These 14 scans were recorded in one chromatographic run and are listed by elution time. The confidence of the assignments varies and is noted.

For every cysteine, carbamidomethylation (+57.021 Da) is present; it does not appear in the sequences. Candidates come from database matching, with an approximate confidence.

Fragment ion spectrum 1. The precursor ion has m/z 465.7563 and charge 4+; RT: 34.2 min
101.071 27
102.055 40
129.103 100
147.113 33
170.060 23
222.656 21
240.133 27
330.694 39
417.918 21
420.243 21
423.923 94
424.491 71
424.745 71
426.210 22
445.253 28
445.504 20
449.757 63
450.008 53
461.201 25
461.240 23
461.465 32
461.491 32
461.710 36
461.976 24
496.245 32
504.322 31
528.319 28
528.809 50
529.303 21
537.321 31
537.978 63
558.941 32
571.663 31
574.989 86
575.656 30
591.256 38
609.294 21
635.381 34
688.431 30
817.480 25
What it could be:
1. M[Oxidation]TARDPVQKELATQKK 0.99
Assignments: [(147.113, "y1"), (688.431, "y6"), (817.480, "y7"), (537.321, "y9^2"), (635.381, "y11^2"), (423.923, "y11^3"), (537.978, "y14^3"), (571.663, "y15^3"), (591.256, "b5"), (129.103, "y1-18"), (528.319, "y9-18^2"), (528.809, "y9-17^2"), (449.757, "prec-64^4"), (101.071, "imm(Q)"), (102.055, "imm(E)"), (450.008, "prec-64^4 M+1")]

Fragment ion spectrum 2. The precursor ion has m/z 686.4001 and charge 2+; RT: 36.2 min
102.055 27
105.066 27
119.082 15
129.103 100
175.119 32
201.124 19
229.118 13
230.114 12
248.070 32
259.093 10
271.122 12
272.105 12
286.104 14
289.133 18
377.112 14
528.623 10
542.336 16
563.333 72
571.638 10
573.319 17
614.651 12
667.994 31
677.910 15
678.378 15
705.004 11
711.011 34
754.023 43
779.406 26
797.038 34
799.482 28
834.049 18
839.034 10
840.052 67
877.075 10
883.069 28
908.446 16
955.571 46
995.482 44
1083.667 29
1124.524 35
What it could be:
1. CKKGVLIVNNAR 0.90
Assignments: [(175.119, "y1"), (955.571, "y9"), (1083.667, "y10"), (542.336, "y10^2"), (289.133, "b2"), (573.319, "b5"), (799.482, "b7"), (271.122, "b2-18"), (272.105, "b2-17")]

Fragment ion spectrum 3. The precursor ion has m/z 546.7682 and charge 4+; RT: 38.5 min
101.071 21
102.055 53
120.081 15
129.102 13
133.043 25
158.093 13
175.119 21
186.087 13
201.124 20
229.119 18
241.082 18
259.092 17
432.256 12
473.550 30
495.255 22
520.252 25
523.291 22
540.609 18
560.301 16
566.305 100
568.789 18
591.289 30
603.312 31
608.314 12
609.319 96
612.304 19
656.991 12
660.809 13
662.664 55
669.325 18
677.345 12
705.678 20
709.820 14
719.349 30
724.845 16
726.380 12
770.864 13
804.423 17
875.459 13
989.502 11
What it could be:
1. YRAEAQQNSFNATEAAKER 0.99
Assignments: [(175.119, "y1"), (432.256, "y3"), (804.423, "y7"), (875.459, "y8"), (989.502, "y9"), (495.255, "y9^2"), (568.789, "y10^2"), (612.304, "y11^2"), (669.325, "y12^2"), (520.252, "b4"), (591.289, "b5"), (719.349, "b6"), (158.093, "y1-17"), (660.809, "y12-17^2"), (724.845, "y13-17^2"), (101.071, "imm(Q)"), (102.055, "imm(E)"), (120.081, "imm(F)")]

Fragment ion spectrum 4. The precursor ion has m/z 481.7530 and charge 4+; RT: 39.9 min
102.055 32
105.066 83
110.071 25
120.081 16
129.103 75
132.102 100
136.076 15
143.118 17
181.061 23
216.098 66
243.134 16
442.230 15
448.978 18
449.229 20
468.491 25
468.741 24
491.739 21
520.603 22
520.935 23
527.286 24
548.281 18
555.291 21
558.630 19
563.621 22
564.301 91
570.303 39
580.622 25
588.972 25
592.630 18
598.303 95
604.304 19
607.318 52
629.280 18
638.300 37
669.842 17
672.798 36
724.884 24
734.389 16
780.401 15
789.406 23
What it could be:
1. SQELKDKLGGQHRDAEL 0.90
Assignments: [(132.102, "y1"), (491.739, "y9^2"), (548.281, "y10^2"), (669.842, "y12^2"), (527.286, "y14^3"), (570.303, "y15^3"), (216.098, "b2"), (555.291, "b15^3"), (598.303, "b16^3"), (243.134, "y2-18"), (724.884, "y13-18^2"), (102.055, "imm(E)"), (110.071, "imm(H)")]

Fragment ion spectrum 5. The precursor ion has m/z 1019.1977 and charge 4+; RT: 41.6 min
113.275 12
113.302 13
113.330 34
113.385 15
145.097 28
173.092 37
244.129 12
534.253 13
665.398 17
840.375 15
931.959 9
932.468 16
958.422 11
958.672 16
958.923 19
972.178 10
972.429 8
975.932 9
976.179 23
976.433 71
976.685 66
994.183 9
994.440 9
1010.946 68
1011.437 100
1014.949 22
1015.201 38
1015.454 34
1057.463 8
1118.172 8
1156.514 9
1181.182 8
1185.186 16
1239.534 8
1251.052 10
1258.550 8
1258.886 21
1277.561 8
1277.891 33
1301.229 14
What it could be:
1. TAAGGYSDDINKQHDTTNAYGVDTGRQHSSGGYDGDTNK 0.90
Assignments: [(534.253, "y5"), (840.375, "y16^2"), (975.932, "y19^2"), (1057.463, "y20^2"), (1251.052, "y24^2"), (1185.186, "y33^3"), (1239.534, "y34^3"), (1258.550, "y35^3"), (1277.561, "y36^3"), (958.422, "y36^4"), (1301.229, "y37^3"), (976.179, "y37^4"), (173.092, "b2"), (244.129, "b3"), (972.429, "b19-17^2"), (145.097, "a2"), (1014.949, "prec-17^4"), (958.672, "y36^4 M+1"), (958.923, "y36^4 M+2"), (976.433, "y37^4 M+1"), (976.685, "y37^4 M+2"), (1015.201, "prec-17^4 M+1"), (1015.454, "prec-17^4 M+2"), (1258.886, "y35^3 M+1"), (1277.891, "y36^3 M+1")]

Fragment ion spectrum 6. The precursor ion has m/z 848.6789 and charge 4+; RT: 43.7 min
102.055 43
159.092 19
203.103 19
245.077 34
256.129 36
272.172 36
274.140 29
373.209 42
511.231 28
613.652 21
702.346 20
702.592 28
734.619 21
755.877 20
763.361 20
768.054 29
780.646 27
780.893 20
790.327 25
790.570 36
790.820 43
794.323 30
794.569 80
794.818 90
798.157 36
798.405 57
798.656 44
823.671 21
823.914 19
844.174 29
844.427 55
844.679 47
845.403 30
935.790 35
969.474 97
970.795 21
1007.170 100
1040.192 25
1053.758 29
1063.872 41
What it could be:
1. TTAVITCTLEKGGGTQKPIREEERESESER 0.60
Assignments: [(511.231, "y8^2"), (768.054, "y20^3"), (935.790, "y24^3"), (969.474, "y25^3"), (1007.170, "y26^3"), (1040.192, "y27^3"), (1063.872, "y28^3"), (798.157, "y28^4"), (203.103, "b2"), (274.140, "b3"), (373.209, "b4"), (256.129, "b3-18"), (844.174, "prec-18^4"), (844.427, "prec-17^4"), (102.055, "imm(E)"), (798.405, "y28^4 M+1"), (798.656, "y28^4 M+2"), (844.679, "prec-17^4 M+1")]

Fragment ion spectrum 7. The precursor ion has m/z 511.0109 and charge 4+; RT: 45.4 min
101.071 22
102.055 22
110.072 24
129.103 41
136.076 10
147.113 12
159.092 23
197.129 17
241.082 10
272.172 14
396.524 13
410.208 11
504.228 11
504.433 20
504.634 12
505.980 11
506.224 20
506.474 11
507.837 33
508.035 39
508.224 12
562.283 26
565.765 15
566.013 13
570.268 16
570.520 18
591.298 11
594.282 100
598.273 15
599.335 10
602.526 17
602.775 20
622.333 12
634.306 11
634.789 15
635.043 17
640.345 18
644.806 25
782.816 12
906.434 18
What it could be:
1. QLQGVNLTPCEKHIM[Oxidation]EK 0.90
Assignments: [(147.113, "y1"), (594.282, "y9^2"), (396.524, "y9^3"), (644.806, "y10^2"), (640.345, "b6"), (129.103, "y1-18"), (562.283, "y9-64^2"), (410.208, "b4-17"), (622.333, "b6-18"), (101.071, "a1"), (102.055, "imm(E)"), (110.072, "imm(H)")]

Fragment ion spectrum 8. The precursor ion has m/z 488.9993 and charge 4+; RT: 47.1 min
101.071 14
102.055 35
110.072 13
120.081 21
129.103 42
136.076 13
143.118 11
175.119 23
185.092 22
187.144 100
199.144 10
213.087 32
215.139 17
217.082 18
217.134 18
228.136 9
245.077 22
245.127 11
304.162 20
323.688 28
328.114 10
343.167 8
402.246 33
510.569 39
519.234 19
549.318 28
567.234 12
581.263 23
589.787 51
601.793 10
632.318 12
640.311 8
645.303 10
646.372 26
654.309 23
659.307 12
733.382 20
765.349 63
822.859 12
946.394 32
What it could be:
1. SSSRKTISSEDEPFNLR 0.90
Assignments: [(175.119, "y1"), (402.246, "y3"), (549.318, "y4"), (646.372, "y5"), (323.688, "y5^2"), (589.787, "b11^2"), (654.309, "b12^2"), (645.303, "b12-18^2"), (102.055, "imm(E)"), (120.081, "imm(F)")]

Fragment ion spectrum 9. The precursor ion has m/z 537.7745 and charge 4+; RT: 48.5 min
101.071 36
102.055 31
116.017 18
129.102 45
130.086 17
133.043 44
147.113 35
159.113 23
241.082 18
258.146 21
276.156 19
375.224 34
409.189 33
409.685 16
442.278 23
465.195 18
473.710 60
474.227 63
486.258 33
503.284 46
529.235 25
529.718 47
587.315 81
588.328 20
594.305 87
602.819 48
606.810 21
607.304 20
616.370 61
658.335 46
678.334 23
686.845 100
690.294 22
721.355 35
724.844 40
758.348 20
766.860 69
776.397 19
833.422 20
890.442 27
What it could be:
1. TRTDLLSREDQGCIQVEK 0.99
Assignments: [(147.113, "y1"), (276.156, "y2"), (375.224, "y3"), (503.284, "y4"), (616.370, "y5"), (776.397, "y6"), (833.422, "y7"), (724.844, "y12^2"), (474.227, "b4"), (587.315, "b5"), (594.305, "b10^2"), (658.335, "b11^2"), (686.845, "b12^2"), (766.860, "b13^2"), (129.102, "y1-18"), (130.086, "y1-17"), (258.146, "y2-18"), (486.258, "y4-17"), (678.334, "b12-17^2"), (758.348, "b13-17^2"), (529.235, "REDQ internal"), (101.071, "imm(Q)"), (102.055, "imm(E)"), (133.043, "imm(C(cam))")]

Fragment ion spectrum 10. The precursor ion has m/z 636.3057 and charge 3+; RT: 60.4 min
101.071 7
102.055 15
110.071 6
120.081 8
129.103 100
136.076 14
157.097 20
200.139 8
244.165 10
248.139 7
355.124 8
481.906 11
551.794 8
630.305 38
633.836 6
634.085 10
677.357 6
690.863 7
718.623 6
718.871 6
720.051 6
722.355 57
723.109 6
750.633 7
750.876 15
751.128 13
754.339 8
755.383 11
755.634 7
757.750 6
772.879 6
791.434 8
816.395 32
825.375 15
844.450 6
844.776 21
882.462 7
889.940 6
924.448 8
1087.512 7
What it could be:
1. QFSTPEDMLAGTSNRPR 0.90
Assignments: [(551.794, "y10^2"), (722.355, "y13^2"), (772.879, "y14^2"), (816.395, "y15^2"), (101.071, "a1"), (248.139, "a2"), (630.305, "prec-18^3"), (102.055, "imm(E)"), (120.081, "imm(F)")]

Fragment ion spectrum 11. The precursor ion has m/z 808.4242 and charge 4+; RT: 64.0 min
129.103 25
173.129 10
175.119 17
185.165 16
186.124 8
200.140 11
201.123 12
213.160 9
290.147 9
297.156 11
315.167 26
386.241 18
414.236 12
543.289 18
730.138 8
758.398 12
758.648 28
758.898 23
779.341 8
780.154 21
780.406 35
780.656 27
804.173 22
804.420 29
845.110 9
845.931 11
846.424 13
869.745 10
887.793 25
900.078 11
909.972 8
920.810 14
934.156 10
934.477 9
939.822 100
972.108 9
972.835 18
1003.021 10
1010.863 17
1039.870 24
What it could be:
1. ISNVGVEQDKGVSVKDYLVDKLRPGDEDR 0.90
Assignments: [(175.119, "y1"), (290.147, "y2"), (543.289, "y9^2"), (845.931, "y14^2"), (1003.021, "y17^2"), (887.793, "y23^3"), (920.810, "y24^3"), (939.822, "y25^3"), (972.835, "y26^3"), (1010.863, "y27^3"), (758.398, "y27^4"), (1039.870, "y28^3"), (780.154, "y28^4"), (201.123, "b2"), (315.167, "b3"), (414.236, "b4"), (909.972, "b17^2"), (297.156, "b3-18"), (173.129, "a2"), (386.241, "a4"), (804.173, "prec-17^4"), (185.165, "LV-28 internal"), (186.124, "KG internal"), (213.160, "LV internal"), (758.648, "y27^4 M+1"), (758.898, "y27^4 M+2"), (780.406, "y28^4 M+1"), (780.656, "y28^4 M+2"), (804.420, "prec-17^4 M+1")]

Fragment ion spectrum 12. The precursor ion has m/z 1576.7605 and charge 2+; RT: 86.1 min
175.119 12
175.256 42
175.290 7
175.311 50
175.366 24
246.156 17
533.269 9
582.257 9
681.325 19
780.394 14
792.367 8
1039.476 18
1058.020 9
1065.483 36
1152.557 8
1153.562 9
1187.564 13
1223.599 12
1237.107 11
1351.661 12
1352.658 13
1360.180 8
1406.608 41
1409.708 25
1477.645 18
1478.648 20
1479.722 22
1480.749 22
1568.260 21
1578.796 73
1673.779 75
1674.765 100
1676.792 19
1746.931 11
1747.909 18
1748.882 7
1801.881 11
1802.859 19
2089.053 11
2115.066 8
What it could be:
1. YGDVFVVSGDLAQKPVAPEDAAMMQSAEAR 0.99
Assignments: [(175.119, "y1"), (246.156, "y2"), (533.269, "y5"), (792.367, "y7"), (1065.483, "y10"), (1406.608, "y13"), (1477.645, "y14"), (1673.779, "y16"), (582.257, "b5"), (681.325, "b6"), (780.394, "b7"), (1039.476, "b10"), (1152.557, "b11"), (1223.599, "b12"), (1351.661, "b13"), (1153.562, "b11 M+1"), (1352.658, "b13 M+1"), (1478.648, "y14 M+1")]

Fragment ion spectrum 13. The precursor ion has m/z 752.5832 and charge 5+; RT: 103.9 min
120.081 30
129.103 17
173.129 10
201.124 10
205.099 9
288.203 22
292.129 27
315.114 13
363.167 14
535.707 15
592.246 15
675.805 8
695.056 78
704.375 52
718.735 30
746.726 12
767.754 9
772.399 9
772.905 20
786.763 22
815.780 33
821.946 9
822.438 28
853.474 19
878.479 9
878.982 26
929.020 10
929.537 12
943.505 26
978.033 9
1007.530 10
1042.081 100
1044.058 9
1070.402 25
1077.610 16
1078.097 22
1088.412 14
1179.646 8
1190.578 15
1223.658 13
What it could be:
1. QQEEENEGGSILSGFAPEFLEHAFVVDRQIVRK 0.90
Assignments: [(929.020, "y15^2"), (1042.081, "y17^2"), (695.056, "y17^3"), (1077.610, "y18^2"), (718.735, "y18^3"), (767.754, "y19^3"), (1179.646, "y20^2"), (786.763, "y20^3"), (815.780, "y21^3"), (853.474, "y22^3"), (1088.412, "b10"), (129.103, "y1-18"), (1070.402, "b10-18"), (173.129, "SI-28 internal"), (201.124, "SI internal"), (205.099, "GF internal"), (292.129, "SGF internal"), (363.167, "SGFA internal"), (120.081, "imm(F)")]

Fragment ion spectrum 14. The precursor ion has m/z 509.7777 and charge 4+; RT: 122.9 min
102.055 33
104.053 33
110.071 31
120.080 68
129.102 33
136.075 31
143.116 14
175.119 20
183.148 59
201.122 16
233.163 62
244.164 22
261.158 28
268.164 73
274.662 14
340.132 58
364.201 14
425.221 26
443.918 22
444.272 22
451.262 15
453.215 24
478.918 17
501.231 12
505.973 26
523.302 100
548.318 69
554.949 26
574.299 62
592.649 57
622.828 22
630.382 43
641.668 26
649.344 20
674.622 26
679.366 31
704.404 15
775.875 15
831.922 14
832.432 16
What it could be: unidentified

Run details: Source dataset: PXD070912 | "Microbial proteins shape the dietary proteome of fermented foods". Bead-beating lysis in 5% SDS, S-Trap digestion with trypsin, 1 µg peptides on 75 cm PepMap C18 nanoLC, 140 min gradient, Orbitrap Exploris 480 DDA top-15. Peptides were generated by digestion with trypsin. Instrument: Orbitrap Exploris 480; fragmentation: HCD.